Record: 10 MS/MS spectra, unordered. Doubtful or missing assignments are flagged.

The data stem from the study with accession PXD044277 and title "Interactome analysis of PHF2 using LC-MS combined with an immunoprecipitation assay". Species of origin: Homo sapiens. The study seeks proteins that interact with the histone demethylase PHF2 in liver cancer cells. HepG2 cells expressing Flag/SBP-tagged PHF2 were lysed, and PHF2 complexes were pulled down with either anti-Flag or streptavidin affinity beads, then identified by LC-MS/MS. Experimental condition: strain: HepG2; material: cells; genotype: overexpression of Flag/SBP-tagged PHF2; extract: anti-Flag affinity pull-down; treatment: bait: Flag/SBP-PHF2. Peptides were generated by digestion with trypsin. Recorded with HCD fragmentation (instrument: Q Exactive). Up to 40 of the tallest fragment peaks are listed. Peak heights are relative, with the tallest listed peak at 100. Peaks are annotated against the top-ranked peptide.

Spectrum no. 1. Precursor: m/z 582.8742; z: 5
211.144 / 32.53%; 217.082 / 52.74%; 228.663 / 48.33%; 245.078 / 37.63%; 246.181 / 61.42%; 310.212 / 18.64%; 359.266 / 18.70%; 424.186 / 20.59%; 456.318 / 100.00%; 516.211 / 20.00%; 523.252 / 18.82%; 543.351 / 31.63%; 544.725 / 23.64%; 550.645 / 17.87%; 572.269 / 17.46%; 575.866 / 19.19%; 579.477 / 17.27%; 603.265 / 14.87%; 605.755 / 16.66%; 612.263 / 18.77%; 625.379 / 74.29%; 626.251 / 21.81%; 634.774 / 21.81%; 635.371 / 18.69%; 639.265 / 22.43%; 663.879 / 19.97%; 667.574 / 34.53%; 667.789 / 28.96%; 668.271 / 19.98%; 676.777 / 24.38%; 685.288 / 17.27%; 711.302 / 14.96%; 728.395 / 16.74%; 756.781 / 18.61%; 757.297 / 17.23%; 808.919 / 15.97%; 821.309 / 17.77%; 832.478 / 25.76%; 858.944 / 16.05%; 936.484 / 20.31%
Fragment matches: no assignments
Ranking: unassigned

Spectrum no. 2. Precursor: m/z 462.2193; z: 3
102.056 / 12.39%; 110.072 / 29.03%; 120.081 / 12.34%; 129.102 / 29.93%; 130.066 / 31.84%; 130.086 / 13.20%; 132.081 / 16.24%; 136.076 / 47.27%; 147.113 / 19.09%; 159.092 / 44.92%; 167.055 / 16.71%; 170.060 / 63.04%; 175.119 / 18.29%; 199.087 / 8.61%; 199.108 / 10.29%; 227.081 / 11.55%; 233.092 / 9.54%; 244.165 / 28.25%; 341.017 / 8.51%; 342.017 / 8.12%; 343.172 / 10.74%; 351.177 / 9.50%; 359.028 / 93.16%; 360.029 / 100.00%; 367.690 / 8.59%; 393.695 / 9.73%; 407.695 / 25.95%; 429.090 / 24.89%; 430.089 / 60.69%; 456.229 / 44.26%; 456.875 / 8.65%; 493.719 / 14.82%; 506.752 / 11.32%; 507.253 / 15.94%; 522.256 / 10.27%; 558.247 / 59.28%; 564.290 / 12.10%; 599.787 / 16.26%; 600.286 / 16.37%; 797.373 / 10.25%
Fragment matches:
175.119 → y1
456.229 → y7++
506.752 → y8++
599.787 → y10++
797.373 → y6-NH3
102.056 → E immonium
110.072 → H immonium
159.092 → W immonium
600.286 → y10++ 13C
Ranking: {"WGETPLH[+57.0215]TAC[+57.0215]R": "70%"}

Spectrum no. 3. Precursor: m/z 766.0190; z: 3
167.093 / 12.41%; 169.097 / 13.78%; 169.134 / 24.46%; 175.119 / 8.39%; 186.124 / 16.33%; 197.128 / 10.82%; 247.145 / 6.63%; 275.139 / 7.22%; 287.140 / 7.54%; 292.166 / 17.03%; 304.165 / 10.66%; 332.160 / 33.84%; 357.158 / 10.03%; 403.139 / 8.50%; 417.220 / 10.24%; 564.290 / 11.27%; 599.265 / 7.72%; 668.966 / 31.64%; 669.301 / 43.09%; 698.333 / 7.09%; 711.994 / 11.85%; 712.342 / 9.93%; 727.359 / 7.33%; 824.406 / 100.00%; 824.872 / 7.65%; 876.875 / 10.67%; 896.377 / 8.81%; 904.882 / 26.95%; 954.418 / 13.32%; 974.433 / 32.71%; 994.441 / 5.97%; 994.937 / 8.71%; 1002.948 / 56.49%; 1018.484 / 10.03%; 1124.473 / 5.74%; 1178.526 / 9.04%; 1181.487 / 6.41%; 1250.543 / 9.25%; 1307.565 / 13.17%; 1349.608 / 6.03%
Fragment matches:
175.119 → y1
417.220 → y3
564.290 → y4
727.359 → y5
824.406 → y6
1018.484 → y7
1178.526 → y8
1307.565 → y9
824.872 → y12++
904.882 → y13++
954.418 → y14++
1002.948 → y15++
668.966 → y15+++
292.166 → b2
896.377 → y13-NH3++
994.441 → y15-NH3++
275.139 → b2-NH3
169.134 → internal PV-CO
197.128 → internal PV
357.158 → internal PVC[+57.0215]
403.139 → internal C[+57.0215]NQ
599.265 → internal PVC[+57.0215]NQ
698.333 → internal PVC[+57.0215]NQV
669.301 → y15+++ 13C
994.937 → y15-NH3++ 13C
Ranking: {"YKPVC[+57.0215]NQVEC[+57.0215]H[+57.0215]PYFNQR": "75%"}

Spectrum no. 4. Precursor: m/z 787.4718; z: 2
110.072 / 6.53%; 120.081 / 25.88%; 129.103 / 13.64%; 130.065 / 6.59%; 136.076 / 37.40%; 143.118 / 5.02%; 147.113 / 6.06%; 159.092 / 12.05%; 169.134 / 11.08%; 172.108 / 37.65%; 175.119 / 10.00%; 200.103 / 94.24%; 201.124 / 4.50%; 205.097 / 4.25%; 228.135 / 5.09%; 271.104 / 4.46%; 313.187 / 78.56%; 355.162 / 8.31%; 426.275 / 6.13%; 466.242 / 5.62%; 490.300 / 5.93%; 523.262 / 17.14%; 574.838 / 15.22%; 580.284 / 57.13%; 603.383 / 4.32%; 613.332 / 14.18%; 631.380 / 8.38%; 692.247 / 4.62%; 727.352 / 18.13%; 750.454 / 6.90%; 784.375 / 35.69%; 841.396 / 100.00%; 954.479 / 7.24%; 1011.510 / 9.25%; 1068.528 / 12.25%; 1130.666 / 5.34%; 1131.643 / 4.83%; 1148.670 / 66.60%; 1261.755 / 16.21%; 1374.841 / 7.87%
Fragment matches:
147.113 → y1
490.300 → y4
603.383 → y5
750.454 → y6
1148.670 → y10
574.838 → y10++
1261.755 → y11
631.380 → y11++
1374.841 → y12
200.103 → b2
313.187 → b3
426.275 → b4
129.103 → y1-H2O
1130.666 → y10-H2O
1131.643 → y10-NH3
172.108 → a2
201.124 → internal SI
120.081 → F immonium
Ranking: {"[+57.0215]-AAILPTSIFLTNKK": "70%"}

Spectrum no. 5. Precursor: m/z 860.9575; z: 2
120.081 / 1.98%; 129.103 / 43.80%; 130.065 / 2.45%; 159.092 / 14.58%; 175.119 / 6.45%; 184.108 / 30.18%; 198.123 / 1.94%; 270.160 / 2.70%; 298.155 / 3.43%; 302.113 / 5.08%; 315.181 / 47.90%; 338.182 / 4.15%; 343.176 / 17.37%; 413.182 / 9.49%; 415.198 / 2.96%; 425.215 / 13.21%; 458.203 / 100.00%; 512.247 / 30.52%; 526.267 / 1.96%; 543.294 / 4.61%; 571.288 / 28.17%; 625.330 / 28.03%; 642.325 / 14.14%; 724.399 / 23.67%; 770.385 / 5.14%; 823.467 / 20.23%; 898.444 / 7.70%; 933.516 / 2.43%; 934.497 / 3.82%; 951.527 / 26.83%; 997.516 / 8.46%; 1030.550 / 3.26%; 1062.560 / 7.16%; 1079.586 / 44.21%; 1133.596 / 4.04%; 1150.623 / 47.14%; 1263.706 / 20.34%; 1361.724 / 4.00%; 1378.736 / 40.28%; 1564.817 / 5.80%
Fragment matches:
175.119 → y1
338.182 → y2
425.215 → y3
512.247 → y4
625.330 → y5
724.399 → y6
823.467 → y7
951.527 → y8
1079.586 → y9
1150.623 → y10
1263.706 → y11
1378.736 → y12
1564.817 → y13
343.176 → b2
458.203 → b3
571.288 → b4
642.325 → b5
770.385 → b6
898.444 → b7
997.516 → b8
933.516 → y8-H2O
934.497 → y8-NH3
1062.560 → y9-NH3
1133.596 → y10-NH3
129.103 → a1
315.181 → a2
543.294 → a4
302.113 → internal WD
415.198 → internal WDL
159.092 → W immonium
Ranking: {"[+57.0215]-VWDLAQQVVLSSYR": "85%"}
Molecular formula: C78H121N21O23; Explained intensity: 91%; Backbone bonds with an ion: 13 of 13; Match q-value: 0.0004

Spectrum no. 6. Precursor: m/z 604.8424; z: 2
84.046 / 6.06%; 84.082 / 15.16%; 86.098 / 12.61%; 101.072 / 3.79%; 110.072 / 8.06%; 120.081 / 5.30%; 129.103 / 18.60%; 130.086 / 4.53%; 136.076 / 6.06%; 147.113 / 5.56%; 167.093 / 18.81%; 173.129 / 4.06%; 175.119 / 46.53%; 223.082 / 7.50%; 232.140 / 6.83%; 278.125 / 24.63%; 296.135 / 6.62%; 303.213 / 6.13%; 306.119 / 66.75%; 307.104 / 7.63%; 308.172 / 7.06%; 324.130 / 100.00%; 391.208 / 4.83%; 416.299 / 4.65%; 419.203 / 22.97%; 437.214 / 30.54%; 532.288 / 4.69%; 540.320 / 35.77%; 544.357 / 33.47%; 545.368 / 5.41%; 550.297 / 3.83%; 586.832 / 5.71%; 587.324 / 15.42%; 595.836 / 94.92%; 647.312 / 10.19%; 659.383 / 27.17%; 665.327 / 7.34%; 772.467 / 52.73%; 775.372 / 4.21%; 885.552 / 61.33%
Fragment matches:
175.119 → y1
303.213 → y2
416.299 → y3
544.357 → y4
659.383 → y5
772.467 → y6
885.552 → y7
540.320 → y8++
324.130 → b2
437.214 → b3
550.297 → b4
665.327 → b5
306.119 → b2-H2O
419.203 → b3-H2O
532.288 → b4-H2O
647.312 → b5-H2O
775.372 → b6-H2O
296.135 → a2
595.836 → precursor-H2O++
308.172 → internal H[+57.0215]L
84.046 → E-H2O immonium
84.082 → K-NH3 immonium
86.098 → L/I immonium
101.072 → Q immonium
110.072 → H immonium
Ranking: {"EH[+57.0215]LLDQLKR": "75%"}

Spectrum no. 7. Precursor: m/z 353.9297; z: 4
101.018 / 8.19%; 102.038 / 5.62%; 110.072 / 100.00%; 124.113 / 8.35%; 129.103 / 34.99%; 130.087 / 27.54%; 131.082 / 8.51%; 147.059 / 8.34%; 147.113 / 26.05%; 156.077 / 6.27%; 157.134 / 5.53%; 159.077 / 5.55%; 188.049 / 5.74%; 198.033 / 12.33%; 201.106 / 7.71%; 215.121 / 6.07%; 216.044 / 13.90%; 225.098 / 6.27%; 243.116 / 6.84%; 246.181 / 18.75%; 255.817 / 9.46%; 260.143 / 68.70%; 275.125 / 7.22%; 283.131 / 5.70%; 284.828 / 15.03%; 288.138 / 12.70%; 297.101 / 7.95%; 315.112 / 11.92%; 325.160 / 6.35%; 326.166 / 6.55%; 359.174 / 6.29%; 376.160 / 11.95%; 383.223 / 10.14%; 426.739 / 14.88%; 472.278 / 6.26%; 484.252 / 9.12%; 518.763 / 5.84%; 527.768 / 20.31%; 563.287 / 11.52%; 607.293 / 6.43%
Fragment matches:
147.113 → y1
246.181 → y2
472.278 → y4
383.223 → y6++
255.817 → y6+++
426.739 → y7++
284.828 → y7+++
484.252 → y8++
527.768 → y9++
563.287 → y10++
288.138 → b2
359.174 → b3
129.103 → y1-H2O
130.087 → y1-NH3
518.763 → y9-H2O++
147.059 → a1
260.143 → a2
131.082 → internal AS-CO
159.077 → internal AS
225.098 → internal SH
110.072 → H immonium
Ranking: {"[+43.0058]-MIASDSHRPEVK": "80%"}

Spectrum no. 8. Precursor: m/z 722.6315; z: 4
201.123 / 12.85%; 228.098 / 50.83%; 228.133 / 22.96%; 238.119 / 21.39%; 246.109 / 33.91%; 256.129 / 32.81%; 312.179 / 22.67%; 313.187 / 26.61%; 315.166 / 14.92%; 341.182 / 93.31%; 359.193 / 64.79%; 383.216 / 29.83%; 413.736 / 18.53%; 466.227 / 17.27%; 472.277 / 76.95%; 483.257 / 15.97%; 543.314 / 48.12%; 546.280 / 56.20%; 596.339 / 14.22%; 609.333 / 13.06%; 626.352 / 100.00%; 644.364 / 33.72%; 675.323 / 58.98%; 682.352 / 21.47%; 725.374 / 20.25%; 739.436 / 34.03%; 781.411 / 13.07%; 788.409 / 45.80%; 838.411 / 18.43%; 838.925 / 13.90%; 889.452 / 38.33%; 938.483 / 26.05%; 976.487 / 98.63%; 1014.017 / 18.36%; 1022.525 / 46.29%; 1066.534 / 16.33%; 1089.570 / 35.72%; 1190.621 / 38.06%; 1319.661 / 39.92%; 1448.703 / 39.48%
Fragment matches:
312.179 → y2
383.216 → y3
546.280 → y4
675.323 → y5
788.409 → y6
889.452 → y7
976.487 → y8
1089.570 → y9
1190.621 → y10
1319.661 → y11
1448.703 → y12
838.411 → y14++
938.483 → y16++
1022.525 → y18++
246.109 → b2
359.193 → b3
472.277 → b4
543.314 → b5
644.364 → b6
1014.017 → y18-NH3++
228.098 → b2-H2O
341.182 → b3-H2O
626.352 → b6-H2O
739.436 → b7-H2O
201.123 → internal SI
228.133 → internal LN
238.119 → internal SPA-H2O
256.129 → internal SPA
315.166 → internal SLN
483.257 → internal PASLN
596.339 → internal PASLNL
Ranking: {"[+57.0215]-TSIIATISPASLNLEETLSTLEYAHR": "75%"}

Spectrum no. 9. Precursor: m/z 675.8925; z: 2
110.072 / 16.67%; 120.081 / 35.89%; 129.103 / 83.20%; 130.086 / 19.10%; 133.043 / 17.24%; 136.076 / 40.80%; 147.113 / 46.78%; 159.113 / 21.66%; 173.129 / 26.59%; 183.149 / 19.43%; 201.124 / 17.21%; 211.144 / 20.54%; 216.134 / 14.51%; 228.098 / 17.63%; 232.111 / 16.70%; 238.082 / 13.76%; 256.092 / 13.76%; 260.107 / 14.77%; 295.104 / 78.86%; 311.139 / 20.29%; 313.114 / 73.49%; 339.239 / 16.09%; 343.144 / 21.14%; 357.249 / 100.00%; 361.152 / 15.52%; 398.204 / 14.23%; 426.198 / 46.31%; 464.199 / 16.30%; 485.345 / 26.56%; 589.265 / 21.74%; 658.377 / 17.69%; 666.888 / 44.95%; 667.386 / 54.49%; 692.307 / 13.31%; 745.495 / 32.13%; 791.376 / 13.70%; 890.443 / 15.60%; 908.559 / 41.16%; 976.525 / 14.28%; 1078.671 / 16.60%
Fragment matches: no assignments
Ranking: unassigned

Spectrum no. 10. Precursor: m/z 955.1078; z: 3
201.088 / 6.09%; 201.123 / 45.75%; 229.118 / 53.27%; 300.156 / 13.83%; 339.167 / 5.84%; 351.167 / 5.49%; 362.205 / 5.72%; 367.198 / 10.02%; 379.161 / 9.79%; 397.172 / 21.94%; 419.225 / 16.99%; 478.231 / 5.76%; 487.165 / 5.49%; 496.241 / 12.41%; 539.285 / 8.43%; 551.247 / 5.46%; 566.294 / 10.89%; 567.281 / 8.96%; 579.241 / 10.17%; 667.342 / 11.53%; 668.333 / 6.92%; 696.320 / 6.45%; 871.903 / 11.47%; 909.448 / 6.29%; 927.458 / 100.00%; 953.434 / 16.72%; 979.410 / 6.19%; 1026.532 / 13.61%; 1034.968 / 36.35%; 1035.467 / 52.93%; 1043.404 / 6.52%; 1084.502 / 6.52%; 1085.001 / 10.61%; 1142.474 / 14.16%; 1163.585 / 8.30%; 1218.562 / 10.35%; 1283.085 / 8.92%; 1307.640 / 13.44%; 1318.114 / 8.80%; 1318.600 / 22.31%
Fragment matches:
362.205 → y4
419.225 → y5
566.294 → y6
667.342 → y7
927.458 → y9
1318.114 → y24++
229.118 → b2
300.156 → b3
909.448 → y9-H2O
201.123 → a2
201.088 → internal EA
339.167 → internal N[-17.0265]LQ
487.165 → internal YYC[+57.0215]
Ranking: {"VEAEDVGVYYC[+57.0215]AN[-17.0265]LQELPYTFGGGTK": "25%", "VEAEDVGVYYC[+57.0215]ANLQ[-17.0265]ELPYTFGGGTK": "10%"}
Localization is not certain.